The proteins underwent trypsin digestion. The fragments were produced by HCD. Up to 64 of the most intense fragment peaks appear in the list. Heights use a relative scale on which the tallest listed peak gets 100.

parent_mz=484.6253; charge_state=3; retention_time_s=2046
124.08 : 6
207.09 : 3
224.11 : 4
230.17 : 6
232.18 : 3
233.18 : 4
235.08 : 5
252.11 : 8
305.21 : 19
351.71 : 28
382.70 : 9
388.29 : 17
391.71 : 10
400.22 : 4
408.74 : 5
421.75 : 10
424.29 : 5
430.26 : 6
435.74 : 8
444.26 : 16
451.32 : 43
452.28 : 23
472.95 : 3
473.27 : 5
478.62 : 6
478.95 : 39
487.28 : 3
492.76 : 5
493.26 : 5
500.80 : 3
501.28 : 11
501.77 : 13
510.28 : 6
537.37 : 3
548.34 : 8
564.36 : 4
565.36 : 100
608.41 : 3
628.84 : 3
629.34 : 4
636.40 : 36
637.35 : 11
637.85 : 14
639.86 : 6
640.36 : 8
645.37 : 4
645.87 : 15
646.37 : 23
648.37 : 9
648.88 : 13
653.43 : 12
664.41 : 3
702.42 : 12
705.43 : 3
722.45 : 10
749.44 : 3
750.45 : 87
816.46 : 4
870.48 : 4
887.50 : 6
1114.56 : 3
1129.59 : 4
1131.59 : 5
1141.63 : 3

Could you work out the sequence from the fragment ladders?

Since the precursor at m/z 484.6253 has charge 3+, its neutral mass is 1450.854 Da.

y ladder, read from the C-terminal end, beginning with water plus a proton (19.018):
y1 451.32: +432.30 = K(+304.21)
y3 702.42: +251.10 = a gap that fits H + N (order open)
y4 816.46: +114.04 = N
Difference between MH+ and the last y ion: 635.40 = an unassigned stretch

b-ion series, N-terminus onward, starting at 1.007 (a proton):
b1 452.28: +451.27 = F with the terminal +304.21
b2 565.36: +113.08 = L/I
b3 636.40: +71.04 = A
b4 750.45: +114.05 = N
b5 887.50: +137.05 = H
Last b ion to MH+ minus water: 546.35 = a gap that fits K(+304.21) + N (order open)

Between the cleavages of b 887.50 and y 451.32, by the precursor mass: 114.05 = N

The sequence assigned to this spectrum is [TMTpro]-FLANHNK[TMTpro], and its computed mass is 1450.854 Da. The masses do not tell L from I, so that choice is not read from the ladders.

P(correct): 0.98
Fragment assignments:
224.11  int. NH-CO
252.11  int. NH
305.21  tag ion
351.71  y3^2
400.22  y4-NH3^2
408.74  y4^2
424.29  a1
435.74  b5-NH3^2
444.26  b5^2
451.32  y1
452.28  b1
478.62  precursor-H2O^3
478.95  precursor-NH3^3
492.76  b6-NH3^2
500.80  y6^2
501.28  b6^2
537.37  a2
548.34  y2-NH3
565.36  b2
608.41  a3
636.40  b3
702.42  y3
722.45  a4
750.45  b4
816.46  y4
870.48  b5-NH3
887.50  b5